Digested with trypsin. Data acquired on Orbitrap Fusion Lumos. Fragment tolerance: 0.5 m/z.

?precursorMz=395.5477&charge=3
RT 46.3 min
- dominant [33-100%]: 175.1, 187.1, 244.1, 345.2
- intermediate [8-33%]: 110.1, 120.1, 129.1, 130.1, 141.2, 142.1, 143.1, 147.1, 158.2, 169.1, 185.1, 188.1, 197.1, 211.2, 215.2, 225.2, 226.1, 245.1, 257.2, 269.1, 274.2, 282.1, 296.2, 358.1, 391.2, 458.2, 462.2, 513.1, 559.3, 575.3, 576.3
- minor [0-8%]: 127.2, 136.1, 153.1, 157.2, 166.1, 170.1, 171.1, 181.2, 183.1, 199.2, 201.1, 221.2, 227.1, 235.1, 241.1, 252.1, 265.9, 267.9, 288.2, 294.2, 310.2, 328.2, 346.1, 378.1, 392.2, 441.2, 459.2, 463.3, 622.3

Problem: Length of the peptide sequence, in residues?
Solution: 10 amino acid residues.

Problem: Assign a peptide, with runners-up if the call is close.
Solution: MHPM[Oxidation]LTIAVR - fairly confident

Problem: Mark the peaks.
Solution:
y3	345.2
y1	175.1
y4	458.2
b2	269.1
Imm-H	110.1
b4	513.1
y5	559.3
y2	274.2
y2-NH3 or b4²⁺	257.2
y4-NH3	441.2
y4 13C	459.2
a2	241.1

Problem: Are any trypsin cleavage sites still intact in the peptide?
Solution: No site was missed.